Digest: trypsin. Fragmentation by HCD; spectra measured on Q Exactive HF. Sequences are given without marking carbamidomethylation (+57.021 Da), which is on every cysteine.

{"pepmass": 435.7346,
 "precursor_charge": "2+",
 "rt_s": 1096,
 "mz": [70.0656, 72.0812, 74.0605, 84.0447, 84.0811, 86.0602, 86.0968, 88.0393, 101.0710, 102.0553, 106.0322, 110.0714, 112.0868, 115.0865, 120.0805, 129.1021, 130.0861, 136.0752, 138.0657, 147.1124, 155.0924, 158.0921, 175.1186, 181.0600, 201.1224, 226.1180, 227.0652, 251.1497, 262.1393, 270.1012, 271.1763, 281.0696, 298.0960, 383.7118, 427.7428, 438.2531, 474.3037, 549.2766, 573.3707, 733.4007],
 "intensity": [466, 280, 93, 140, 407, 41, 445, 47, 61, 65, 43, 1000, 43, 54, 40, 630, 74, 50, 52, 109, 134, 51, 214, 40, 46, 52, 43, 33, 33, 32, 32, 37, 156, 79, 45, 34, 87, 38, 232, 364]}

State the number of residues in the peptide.
The peptide is 7 residues long.

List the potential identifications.
HCVSVLR [0.99]

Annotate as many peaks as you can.
72.0812 -> immonium V, 86.0968 -> immonium L/I, 110.0714 -> immonium H, 112.0868 -> immonium R-NH3, 158.0921 -> y1-NH3, 175.1186 -> y1, 270.1012 -> a2, 271.1763 -> y2-NH3, 298.0960 -> b2, 474.3037 -> y4, 573.3707 -> y5, 733.4007 -> y6

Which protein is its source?
Lethal(2) giant larvae protein homolog 1 (LLGL1, Q15334), residues 321 to 327.

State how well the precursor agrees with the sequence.
With a calculated m/z of 435.7344, the error comes to +0.6 ppm.